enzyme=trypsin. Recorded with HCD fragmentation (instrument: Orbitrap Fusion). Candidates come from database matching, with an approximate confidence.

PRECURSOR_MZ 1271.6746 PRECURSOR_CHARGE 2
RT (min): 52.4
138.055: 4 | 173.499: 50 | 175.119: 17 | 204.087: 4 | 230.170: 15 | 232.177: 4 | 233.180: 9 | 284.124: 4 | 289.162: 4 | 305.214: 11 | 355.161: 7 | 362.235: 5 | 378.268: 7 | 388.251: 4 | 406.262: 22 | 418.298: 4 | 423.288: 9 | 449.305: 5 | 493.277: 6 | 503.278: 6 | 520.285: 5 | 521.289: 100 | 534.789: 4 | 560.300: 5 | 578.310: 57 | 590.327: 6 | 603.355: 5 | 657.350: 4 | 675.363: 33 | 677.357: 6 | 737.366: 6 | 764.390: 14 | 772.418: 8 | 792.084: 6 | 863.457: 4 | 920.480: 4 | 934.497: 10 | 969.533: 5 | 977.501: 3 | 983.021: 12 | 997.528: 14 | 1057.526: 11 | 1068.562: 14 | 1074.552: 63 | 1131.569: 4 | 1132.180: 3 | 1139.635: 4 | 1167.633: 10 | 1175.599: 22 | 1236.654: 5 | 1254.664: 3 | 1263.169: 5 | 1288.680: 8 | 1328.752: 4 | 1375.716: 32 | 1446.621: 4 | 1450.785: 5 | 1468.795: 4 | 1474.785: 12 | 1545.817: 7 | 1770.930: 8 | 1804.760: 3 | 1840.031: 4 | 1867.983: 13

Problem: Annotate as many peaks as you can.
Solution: 175.12 y1 +R | 289.16 y2 +N | 590.33 y5 +STL | 677.36 y6 +S | 764.39 y7 +S | 863.46 y8 +V | 920.48 y9 +G | 977.50 y10 +G | 1074.55 y11 +P | 1175.60 y12 +T | 1288.68 y13 +L | 1375.72 y14 +S | 1474.79 y15 +V | 1545.82 y16 +A | 1770.93 y18 +PQ | 1867.98 y19 +P | 934.50 y19^2+ | 983.02 y20^2+ +P | 406.26 b1 +(tmtpro)-T | 521.29 b2 +D | 578.31 b3 +G | 675.36 b4 +P | 772.42 b5 +P | 997.53 b7 +PQ | 1068.56 b8 +A | 1167.63 b9 +V | 1254.66 b10 +S | 1468.80 b12 +LT | 1057.53 y11-NH3 | 503.28 b2-H2O | 560.30 b3-H2O | 657.35 b4-H2O | 1236.65 b10-H2O | 1450.79 b12-H2O | 378.27 a1 | 969.53 a7 | 1139.64 a9 | 1263.17 p-NH3^2+ | 493.28 int PPQAV | 305.21 intact tag

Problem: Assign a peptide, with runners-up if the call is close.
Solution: {"(tmtpro)-TDGPPPQAVSLTPGGVSSSTLNR": "almost certain, 99%"}

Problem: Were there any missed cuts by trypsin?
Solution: Zero missed sites.